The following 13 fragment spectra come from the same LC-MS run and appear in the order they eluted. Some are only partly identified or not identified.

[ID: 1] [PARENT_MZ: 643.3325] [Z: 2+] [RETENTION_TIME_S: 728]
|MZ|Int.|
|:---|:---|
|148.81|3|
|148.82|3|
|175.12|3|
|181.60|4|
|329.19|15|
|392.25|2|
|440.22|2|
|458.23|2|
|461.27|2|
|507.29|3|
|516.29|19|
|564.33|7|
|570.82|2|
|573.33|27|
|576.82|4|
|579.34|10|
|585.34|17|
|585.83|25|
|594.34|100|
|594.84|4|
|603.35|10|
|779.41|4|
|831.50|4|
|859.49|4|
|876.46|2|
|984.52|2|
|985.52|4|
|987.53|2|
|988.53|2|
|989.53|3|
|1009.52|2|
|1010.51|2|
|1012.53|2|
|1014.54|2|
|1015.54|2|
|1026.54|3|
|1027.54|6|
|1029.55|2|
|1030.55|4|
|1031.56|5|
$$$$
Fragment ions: [(175.12, "y1 +R"), (329.19, "y3 +PG"), (458.23, "y4 +E"), (392.25, "b1 +[+304.2071]-S"), (440.22, "y4-H2O"), (461.27, "b2-H3PO4"), (859.49, "b5-H3PO4"), (507.29, "b7-H3PO4^2+"), (594.34, "precursor-H3PO4^2+")]
Sequence: [+304.2071]-SS[+79.9663]LREPGR
Confidence: fairly confident
Alternatives: [+304.2071]-S[+79.9663]SLREPGR - doubtful
Localization is not certain.
Elemental formula: C44[13C]7H90N15[15N]2O19P
Cleavages seen: 4 of 7

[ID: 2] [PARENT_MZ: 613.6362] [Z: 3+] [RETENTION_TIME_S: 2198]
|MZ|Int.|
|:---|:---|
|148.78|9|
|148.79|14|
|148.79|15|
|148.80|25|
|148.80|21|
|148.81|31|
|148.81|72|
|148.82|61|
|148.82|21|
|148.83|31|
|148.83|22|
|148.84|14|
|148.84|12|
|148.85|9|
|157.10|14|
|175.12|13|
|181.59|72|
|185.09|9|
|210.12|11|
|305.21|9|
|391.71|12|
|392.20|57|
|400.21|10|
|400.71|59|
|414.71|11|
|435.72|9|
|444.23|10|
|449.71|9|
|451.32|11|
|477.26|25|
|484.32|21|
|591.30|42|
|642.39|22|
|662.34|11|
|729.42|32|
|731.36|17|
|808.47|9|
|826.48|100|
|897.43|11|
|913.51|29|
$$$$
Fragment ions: [(175.12, "y1 +R"), (484.32, "y4 +PLV"), (642.39, "y6 +GT"), (729.42, "y7 +S"), (826.48, "y8 +P"), (913.51, "y9 +S"), (477.26, "b2 +[+304.2071]-GD"), (591.30, "b3 +N"), (662.34, "b4 +A"), (808.47, "y8-H2O"), (731.36, "b5-H3PO4"), (305.21, "tag ion")]
Sequence: [+304.2071]-GDNAS[+79.9663]PSPSGTPLVR
Confidence: confident
Elemental formula: C68[13C]7H125N20[15N]2O29P
Cleavages seen: 9 of 14

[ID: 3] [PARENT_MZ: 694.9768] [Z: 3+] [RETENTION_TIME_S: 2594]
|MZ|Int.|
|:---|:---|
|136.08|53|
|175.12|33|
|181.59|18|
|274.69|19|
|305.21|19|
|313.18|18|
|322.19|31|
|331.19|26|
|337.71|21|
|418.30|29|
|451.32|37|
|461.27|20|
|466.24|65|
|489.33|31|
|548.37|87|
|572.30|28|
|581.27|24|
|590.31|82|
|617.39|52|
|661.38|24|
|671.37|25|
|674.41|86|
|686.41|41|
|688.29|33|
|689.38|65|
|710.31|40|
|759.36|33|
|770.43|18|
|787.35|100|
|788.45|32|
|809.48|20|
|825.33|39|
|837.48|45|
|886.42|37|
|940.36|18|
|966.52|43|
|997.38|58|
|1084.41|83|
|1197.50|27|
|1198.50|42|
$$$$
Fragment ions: [(175.12, "y1 +R"), (466.24, "y3 +YQ"), (581.27, "y4 +D"), (710.31, "y5 +E"), (825.33, "y6 +D"), (940.36, "y7 +D"), (997.38, "y8 +G"), (1084.41, "y9 +S"), (1197.50, "y10 +L"), (688.29, "b3 +[+304.2071]-SS[+79.9663]E"), (787.35, "b4 +V"), (886.42, "b5 +V"), (461.27, "b2-H3PO4"), (590.31, "b3-H3PO4"), (689.38, "b4-H3PO4"), (788.45, "b5-H3PO4"), (759.36, "a4"), (136.08, "immonium Y"), (305.21, "tag ion")]
Sequence: [+304.2071]-SS[+79.9663]EVVLSGDDEDYQR
Confidence: leaning
Alternatives: [+304.2071]-S[+79.9663]SEVVLSGDDEDYQR - doubtful
Localization is not certain.

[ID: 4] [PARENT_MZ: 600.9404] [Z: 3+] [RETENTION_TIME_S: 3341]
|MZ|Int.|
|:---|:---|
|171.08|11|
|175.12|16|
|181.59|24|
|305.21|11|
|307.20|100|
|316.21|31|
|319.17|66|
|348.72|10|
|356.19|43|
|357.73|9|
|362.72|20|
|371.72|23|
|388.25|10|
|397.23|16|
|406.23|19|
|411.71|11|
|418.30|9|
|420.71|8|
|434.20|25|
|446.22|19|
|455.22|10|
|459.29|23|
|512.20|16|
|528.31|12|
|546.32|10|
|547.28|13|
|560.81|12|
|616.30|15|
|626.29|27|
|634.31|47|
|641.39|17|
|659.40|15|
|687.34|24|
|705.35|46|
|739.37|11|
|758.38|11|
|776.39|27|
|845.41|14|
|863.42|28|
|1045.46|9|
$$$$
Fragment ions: [(175.12, "y1 +R"), (319.17, "y3 +GS"), (434.20, "y4 +D"), (547.28, "y5 +I"), (634.31, "y6 +S"), (705.35, "y7 +A"), (776.39, "y8 +A"), (863.42, "y9 +S"), (687.34, "y7-H2O"), (758.38, "y8-H2O"), (845.41, "y9-H2O"), (459.29, "b2-H3PO4"), (546.32, "b3-H3PO4"), (626.29, "b3-H2O"), (659.40, "b4-H3PO4"), (739.37, "b4-H2O"), (616.30, "a3"), (305.21, "tag ion")]
Sequence: [+304.2071]-T[+79.9663]ASLT[+79.9663]SAASIDGSR
Confidence: fairly confident
Alternatives: [+304.2071]-T[+79.9663]AS[+79.9663]LTSAASIDGSR - doubtful; [+304.2071]-T[+79.9663]ASLTS[+79.9663]AASIDGSR - doubtful
Localization is not certain.
Elemental formula: C61[13C]7H120N18[15N]2O32P2
Cleavages seen: 8 of 13

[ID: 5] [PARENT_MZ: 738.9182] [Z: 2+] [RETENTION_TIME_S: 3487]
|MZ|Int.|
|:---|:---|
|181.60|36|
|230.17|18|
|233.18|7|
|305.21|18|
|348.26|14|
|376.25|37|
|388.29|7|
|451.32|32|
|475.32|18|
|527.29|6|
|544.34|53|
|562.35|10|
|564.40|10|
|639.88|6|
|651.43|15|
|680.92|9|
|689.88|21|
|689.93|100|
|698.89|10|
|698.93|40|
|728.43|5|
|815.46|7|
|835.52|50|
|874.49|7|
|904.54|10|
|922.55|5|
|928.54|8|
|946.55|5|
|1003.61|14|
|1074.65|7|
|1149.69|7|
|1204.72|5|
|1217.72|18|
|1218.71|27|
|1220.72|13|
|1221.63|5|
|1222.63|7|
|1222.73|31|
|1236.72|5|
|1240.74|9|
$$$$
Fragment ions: [(451.32, "y1 +K[+304.2071]"), (564.40, "y2 +L"), (651.43, "y3 +S"), (835.52, "y5 +PS"), (376.25, "b1 +[+304.2071]-A"), (475.32, "b2 +V"), (904.54, "y6-H3PO4"), (1003.61, "y7-H3PO4"), (544.34, "b3-H3PO4"), (728.43, "b5-H3PO4"), (815.46, "b6-H3PO4"), (928.54, "b7-H3PO4"), (348.26, "a1"), (689.93, "precursor-H3PO4^2+"), (305.21, "tag ion")]
Sequence: [+304.2071]-AVS[+79.9663]PSSLK[+304.2071]
Confidence: confident
Elemental formula: C50[13C]14H112N11[15N]4O21P
Cleavages seen: 6 of 7

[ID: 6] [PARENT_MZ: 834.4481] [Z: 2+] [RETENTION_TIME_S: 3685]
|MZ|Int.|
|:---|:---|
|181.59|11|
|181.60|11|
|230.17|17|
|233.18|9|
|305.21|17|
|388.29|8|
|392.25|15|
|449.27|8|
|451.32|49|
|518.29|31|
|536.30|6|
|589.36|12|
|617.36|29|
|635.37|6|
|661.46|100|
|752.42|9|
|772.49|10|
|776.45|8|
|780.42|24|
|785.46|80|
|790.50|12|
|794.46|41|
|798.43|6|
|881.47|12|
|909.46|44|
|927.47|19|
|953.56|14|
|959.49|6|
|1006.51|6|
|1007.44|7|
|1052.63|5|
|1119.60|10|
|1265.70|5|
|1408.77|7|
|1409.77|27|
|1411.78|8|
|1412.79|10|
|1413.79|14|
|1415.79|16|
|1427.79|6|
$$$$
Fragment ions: [(451.32, "y1 +K[+304.2071]"), (661.46, "y3 +PL"), (790.50, "y4 +E"), (953.56, "y5 +Y"), (1052.63, "y6 +V"), (392.25, "b1 +[+304.2071]-S"), (449.27, "b2 +G"), (1007.44, "b6"), (772.49, "y4-H2O"), (518.29, "b3-H3PO4"), (617.36, "b4-H3PO4"), (780.42, "b5-H3PO4"), (909.46, "b6-H3PO4"), (1006.51, "b7-H3PO4"), (1119.60, "b8-H3PO4"), (785.46, "precursor-H3PO4^2+"), (305.21, "tag ion")]
Sequence: [+304.2071]-SGS[+79.9663]VYEPLK[+304.2071]
Confidence: confident
Elemental formula: C60[13C]14H121N12[15N]4O24P
Cleavages seen: 7 of 8

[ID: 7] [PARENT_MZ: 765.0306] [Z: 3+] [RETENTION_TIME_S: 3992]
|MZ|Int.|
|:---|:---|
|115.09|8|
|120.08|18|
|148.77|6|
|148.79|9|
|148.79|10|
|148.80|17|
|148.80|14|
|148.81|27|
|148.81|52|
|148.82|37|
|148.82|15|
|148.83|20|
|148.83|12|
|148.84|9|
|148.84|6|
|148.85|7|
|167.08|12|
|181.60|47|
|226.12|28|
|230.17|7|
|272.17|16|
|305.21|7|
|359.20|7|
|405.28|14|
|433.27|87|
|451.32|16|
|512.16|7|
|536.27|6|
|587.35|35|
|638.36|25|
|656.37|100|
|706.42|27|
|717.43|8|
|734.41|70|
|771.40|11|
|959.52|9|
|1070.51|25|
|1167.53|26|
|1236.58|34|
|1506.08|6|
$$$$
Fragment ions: [(272.17, "y2 +PR"), (359.20, "y3 +S"), (656.37, "y6 +PSL"), (771.40, "y7 +D"), (1070.51, "y10 +PSD"), (433.27, "b1 +[+304.2071]-Q"), (587.35, "b3 +PG"), (734.41, "b4 +F"), (959.52, "b6 +PQ"), (638.36, "y6-H2O"), (1236.58, "y12-H3PO4"), (405.28, "a1"), (706.42, "a4"), (226.12, "PQ internal"), (120.08, "immonium F"), (305.21, "tag ion")]
Sequence: [+304.2071]-QPGFPQPS[+79.9663]PSDDPSLSPR
Confidence: confident
Elemental formula: C91[13C]7H151N24[15N]2O35P
Cleavages seen: 9 of 17

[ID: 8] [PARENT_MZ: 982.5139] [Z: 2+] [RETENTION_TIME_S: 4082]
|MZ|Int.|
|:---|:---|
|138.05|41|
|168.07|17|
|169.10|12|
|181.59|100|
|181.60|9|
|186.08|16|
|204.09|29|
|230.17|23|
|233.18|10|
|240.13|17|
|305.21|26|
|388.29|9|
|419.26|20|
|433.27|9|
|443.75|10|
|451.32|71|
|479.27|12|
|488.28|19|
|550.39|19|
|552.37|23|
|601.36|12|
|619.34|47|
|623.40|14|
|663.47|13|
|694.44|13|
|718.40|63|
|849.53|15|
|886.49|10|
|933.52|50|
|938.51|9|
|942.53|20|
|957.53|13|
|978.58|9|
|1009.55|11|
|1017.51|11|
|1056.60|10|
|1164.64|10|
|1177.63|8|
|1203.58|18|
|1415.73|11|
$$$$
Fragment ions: [(451.32, "y1 +K[+304.2071]"), (550.39, "y2 +V"), (663.47, "y3 +L"), (849.53, "y5 +GE"), (978.58, "y6 +E"), (1164.64, "y8 +GE"), (419.26, "b1 +[+304.2071]-N"), (488.28, "b2-H3PO4"), (601.36, "b3-H3PO4"), (1017.51, "b7-H3PO4"), (1203.58, "b9-H3PO4"), (1415.73, "b11-H3PO4"), (933.52, "precursor-H3PO4^2+"), (305.21, "tag ion")]
Sequence: [+304.2071]-NS[+79.9663]LTGEEGELVK[+304.2071]
Confidence: fairly confident
Elemental formula: C69[13C]14H141N16[15N]4O31P
Cleavages seen: 7 of 11

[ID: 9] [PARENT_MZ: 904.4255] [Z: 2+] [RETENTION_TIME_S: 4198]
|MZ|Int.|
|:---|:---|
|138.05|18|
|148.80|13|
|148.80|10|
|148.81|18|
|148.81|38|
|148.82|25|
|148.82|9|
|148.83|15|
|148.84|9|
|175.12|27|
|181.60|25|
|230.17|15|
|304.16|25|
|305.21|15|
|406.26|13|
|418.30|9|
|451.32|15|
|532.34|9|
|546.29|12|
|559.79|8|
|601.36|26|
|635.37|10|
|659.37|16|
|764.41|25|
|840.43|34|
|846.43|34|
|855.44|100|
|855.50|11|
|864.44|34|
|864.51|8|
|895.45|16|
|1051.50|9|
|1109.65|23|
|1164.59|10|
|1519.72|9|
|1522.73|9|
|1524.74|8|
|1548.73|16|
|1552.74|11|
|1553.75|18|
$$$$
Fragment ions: [(175.12, "y1 +R"), (304.16, "y2 +E"), (546.29, "y4 +LE"), (659.37, "y5 +I"), (406.26, "b1 +[+304.2071]-T"), (635.37, "b4 +GTA"), (764.41, "b5 +E"), (895.45, "b6 +M"), (1051.50, "b8-H3PO4"), (1164.59, "b9-H3PO4"), (855.44, "precursor-H3PO4^2+"), (305.21, "tag ion")]
Sequence: [+304.2071]-TGTAEMSS[+79.9663]ILEER
Confidence: leaning
Alternatives: [+304.2071]-TGTAEMS[+79.9663]SILEER - doubtful
Localization is not certain.

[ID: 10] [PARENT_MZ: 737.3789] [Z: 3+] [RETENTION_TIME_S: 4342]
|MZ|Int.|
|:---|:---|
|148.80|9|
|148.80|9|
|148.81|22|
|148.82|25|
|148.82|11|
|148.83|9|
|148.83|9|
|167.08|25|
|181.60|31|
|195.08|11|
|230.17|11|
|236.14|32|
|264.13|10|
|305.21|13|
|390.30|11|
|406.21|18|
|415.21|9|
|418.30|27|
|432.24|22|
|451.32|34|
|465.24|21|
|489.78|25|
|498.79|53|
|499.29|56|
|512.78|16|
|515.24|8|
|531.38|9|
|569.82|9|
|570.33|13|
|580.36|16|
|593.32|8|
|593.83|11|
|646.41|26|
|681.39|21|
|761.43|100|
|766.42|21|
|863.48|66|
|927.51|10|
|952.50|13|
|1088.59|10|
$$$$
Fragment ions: [(451.32, "y1 +K[+304.2071]"), (580.36, "y2 +E"), (766.42, "y4 +GE"), (863.48, "y5 +P"), (432.24, "y5^2+"), (1088.59, "y7 +PQ"), (593.32, "y8^2+ +P"), (418.30, "b1 +[+304.2071]-I"), (531.38, "b2 +L"), (646.41, "b3 +D"), (761.43, "b4 +D"), (927.51, "b6-H3PO4"), (390.30, "a1"), (305.21, "tag ion"), (593.83, "y8^2+ 13C")]
Sequence: [+304.2071]-ILDDPS[+79.9663]PPQPGEEK[+304.2071]
Confidence: confident
Elemental formula: C82[13C]14H155N18[15N]4O34P
Cleavages seen: 10 of 13

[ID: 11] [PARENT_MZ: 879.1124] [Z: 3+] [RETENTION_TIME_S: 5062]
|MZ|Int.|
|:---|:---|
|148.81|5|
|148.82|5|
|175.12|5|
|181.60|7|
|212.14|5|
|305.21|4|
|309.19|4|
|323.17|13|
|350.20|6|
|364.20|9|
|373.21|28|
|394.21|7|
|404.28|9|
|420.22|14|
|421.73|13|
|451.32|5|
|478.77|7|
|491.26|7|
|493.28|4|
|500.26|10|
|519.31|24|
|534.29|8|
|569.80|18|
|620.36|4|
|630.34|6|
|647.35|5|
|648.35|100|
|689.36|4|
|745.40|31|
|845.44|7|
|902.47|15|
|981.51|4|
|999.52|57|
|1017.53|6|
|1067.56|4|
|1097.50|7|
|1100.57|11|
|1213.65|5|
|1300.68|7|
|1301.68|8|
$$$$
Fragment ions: [(175.12, "y1 +R"), (1097.50, "y11"), (404.28, "b1 +[+304.2071]-V"), (519.31, "b2 +D"), (648.35, "b3 +E"), (745.40, "b4 +P"), (1067.56, "b7 +PPQ"), (689.36, "y7-H3PO4"), (845.44, "y9-H3PO4"), (902.47, "y10-H3PO4"), (999.52, "y11-H3PO4"), (500.26, "y11-H3PO4^2+"), (1100.57, "y12-H3PO4"), (1213.65, "y13-H3PO4"), (1300.68, "y14-H3PO4"), (630.34, "b3-H2O"), (620.36, "a3"), (323.17, "PPQ internal"), (394.21, "PPQA internal"), (420.22, "PPPQ internal"), (491.26, "PPPQA internal"), (493.28, "PPQAV internal"), (305.21, "tag ion"), (1301.68, "y14-H3PO4 13C")]
Sequence: [+304.2071]-VDEPPPQAVSLTPGGVS[+79.9663]SSALSR
Confidence: doubtful
Alternatives: [+304.2071]-VDEPPPQAVSLTPGGVSS[+79.9663]SALSR - doubtful; [+304.2071]-VDEPPPQAVSLTPGGVSSS[+79.9663]ALSR - doubtful; [+304.2071]-VDEPPPQAVSLTPGGVSSSALS[+79.9663]R - doubtful
Localization is not certain.

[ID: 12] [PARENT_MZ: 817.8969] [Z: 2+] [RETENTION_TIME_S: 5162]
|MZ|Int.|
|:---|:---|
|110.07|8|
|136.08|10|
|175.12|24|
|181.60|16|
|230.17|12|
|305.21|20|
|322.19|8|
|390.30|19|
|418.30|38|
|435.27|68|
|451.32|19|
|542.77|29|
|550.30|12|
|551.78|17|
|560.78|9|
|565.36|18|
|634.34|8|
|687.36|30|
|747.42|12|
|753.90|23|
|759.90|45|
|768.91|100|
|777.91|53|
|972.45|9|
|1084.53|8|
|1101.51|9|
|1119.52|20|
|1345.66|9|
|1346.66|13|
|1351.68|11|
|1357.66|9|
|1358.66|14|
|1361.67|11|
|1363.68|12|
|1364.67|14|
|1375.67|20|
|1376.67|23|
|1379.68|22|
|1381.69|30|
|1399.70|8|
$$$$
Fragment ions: [(175.12, "y1 +R"), (322.19, "y2 +F"), (435.27, "y3 +I"), (550.30, "y4 +D"), (687.36, "y5 +H"), (418.30, "b1 +[+304.2071]-I"), (565.36, "b2 +F"), (972.45, "y8-H3PO4"), (1119.52, "y9-H3PO4"), (551.78, "b7-H3PO4^2+"), (390.30, "a1"), (768.91, "precursor-H3PO4^2+"), (110.07, "immonium H"), (305.21, "tag ion")]
Sequence: [+304.2071]-IFSS[+79.9663]EHDIFR
Confidence: tentative
Alternatives: [+304.2071]-IFS[+79.9663]SEHDIFR - tentative
Localization is not certain.

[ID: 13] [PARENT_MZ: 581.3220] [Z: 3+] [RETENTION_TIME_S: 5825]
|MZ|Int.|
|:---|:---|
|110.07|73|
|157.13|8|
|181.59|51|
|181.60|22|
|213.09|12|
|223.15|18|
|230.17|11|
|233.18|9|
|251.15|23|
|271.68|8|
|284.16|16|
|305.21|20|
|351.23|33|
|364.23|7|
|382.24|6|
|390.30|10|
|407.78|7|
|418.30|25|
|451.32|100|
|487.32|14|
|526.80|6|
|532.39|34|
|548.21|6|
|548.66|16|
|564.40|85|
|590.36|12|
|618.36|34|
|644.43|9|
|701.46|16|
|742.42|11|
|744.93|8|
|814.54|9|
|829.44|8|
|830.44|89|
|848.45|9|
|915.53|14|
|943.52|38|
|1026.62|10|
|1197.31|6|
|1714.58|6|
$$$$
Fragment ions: [(451.32, "y1 +K[+304.2071]"), (564.40, "y2 +L"), (701.46, "y3 +H"), (351.23, "y3^2+"), (814.54, "y4 +L"), (407.78, "y4^2+"), (1026.62, "y6 +PD"), (418.30, "b1 +[+304.2071]-I"), (487.32, "b2-H3PO4"), (618.36, "b3-H3PO4"), (830.44, "b5-H3PO4"), (943.52, "b6-H3PO4"), (390.30, "a1"), (548.66, "precursor-H3PO4^3+"), (213.09, "PD internal"), (223.15, "LH-CO internal"), (251.15, "LH internal"), (364.23, "LHL internal"), (110.07, "immonium H"), (305.21, "tag ion")]
Sequence: [+304.2071]-IS[+79.9663]MPDLHLK[+304.2071]
Confidence: confident
Elemental formula: C63[13C]14H131N14[15N]4O22PS
Cleavages seen: 6 of 8

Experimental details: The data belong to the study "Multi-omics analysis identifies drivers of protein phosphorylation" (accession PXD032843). Taxon: Mus musculus. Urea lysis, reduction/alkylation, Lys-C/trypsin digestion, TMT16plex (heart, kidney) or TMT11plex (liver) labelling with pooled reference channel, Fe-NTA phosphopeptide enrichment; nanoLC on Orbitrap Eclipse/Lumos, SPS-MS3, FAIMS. Conditions of this sample: strain: Collaborative Cross strains (mixed in multiplex); material: heart; treatment: fasted 6 hours; extract: Fe-NTA phosphopeptide enrichment; multiplexed samples: male and female mice of 58 Collaborative Cross strains plus pooled reference. Digestion protease: trypsin. Precursors were fragmented using HCD.